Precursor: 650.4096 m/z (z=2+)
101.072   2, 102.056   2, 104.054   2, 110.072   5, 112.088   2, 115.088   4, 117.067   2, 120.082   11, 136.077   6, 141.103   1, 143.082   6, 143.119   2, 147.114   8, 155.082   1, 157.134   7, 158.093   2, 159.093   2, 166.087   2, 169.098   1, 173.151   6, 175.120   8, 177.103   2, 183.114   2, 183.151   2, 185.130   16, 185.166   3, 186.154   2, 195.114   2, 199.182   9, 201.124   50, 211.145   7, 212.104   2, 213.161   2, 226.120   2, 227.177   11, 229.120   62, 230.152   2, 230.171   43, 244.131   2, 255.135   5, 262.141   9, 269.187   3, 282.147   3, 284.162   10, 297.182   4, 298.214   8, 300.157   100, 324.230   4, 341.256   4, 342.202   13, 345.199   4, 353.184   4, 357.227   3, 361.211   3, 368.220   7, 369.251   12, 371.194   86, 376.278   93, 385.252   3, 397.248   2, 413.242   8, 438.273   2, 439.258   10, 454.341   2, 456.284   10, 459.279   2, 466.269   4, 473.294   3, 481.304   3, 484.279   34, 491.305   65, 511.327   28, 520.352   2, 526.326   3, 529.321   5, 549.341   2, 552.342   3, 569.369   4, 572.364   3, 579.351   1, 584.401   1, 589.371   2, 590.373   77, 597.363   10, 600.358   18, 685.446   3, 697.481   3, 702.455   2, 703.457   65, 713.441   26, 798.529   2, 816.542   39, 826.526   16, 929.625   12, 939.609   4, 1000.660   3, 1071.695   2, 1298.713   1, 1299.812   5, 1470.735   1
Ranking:
* DIAALLLVDK(+229.16) (0.99)
Modifications: a TMT 6/10/11-plex tag on K10
Formula: C57[13C]4H107N12[15N]O17
Calculated monoisotopic mass: 1298.8012 Da
Bonds covered: 8 of 9
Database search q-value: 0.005
Peak identities: 300.157 is b3, 376.278 is y1, 371.194 is b4, 590.373 is y3, 491.305 is y2, 703.457 is y4, 229.120 is b2, 201.124 is a2, 230.171 is tag ion, 816.542 is y5, 484.279 is b5, 185.130 is int. IA, 929.625 is y6, 369.251 is int. IAAL, 227.177 is int. LL, 597.363 is b6, 456.284 is a5, 199.182 is int. LL-28, 298.214 is int. ALL, 157.134 is int. IA-28, 143.082 is int. AA, 1299.812 is parent, 353.184 is b4-18, 115.088 is int. AA-28, 569.369 is a6, 466.269 is b5-18, 1000.660 is y7, 185.166 is int. LV-28, 572.364 is y3-18, 282.147 is b3-18, 685.446 is y4-18, 473.294 is y2-18, 1071.695 is y8, 213.161 is int. LV, 798.529 is y5-18, 579.351 is b6-18

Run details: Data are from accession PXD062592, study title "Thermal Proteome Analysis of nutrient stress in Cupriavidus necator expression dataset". Species of origin: Cupriavidus necator H16. Proteins were cut into peptides with trypsin. The experiment used Q Exactive as its mass spectrometer. The software merged each recognised isotope cluster into one peak at charge 1.